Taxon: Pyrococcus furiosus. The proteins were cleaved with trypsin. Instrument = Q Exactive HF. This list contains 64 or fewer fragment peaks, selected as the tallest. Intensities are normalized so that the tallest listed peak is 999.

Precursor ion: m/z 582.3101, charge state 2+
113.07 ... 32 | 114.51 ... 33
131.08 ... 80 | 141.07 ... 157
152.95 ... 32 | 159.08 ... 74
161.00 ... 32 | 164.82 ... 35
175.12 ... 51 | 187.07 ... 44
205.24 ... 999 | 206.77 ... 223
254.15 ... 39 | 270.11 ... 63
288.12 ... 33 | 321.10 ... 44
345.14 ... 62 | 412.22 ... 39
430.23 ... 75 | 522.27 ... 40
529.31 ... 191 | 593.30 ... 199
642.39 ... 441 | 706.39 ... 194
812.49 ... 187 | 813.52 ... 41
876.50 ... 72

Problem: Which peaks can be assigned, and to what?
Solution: 175.12 is y1 +R, 522.27 is y4 +M(+15.99)VT, 593.30 is y5 +A, 706.39 is y6 +I, 876.50 is y8 +GI, 159.08 is b2 +GT, 288.12 is b3 +E, 345.14 is b4 +G, 529.31 is y5-CH4SO, 642.39 is y6-CH4SO, 812.49 is y8-CH4SO, 430.23 is y8-NH3^2, 141.07 is b2-H2O, 270.11 is b3-H2O, 131.08 is a2

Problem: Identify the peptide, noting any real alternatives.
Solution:
* GTEGIIAM(+15.99)VTR, very strong

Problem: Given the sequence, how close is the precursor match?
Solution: The theoretical value, m/z 582.3081, yields a relative error of +3.5 ppm.

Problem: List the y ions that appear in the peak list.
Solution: y1, y4, y5, y6 and y8.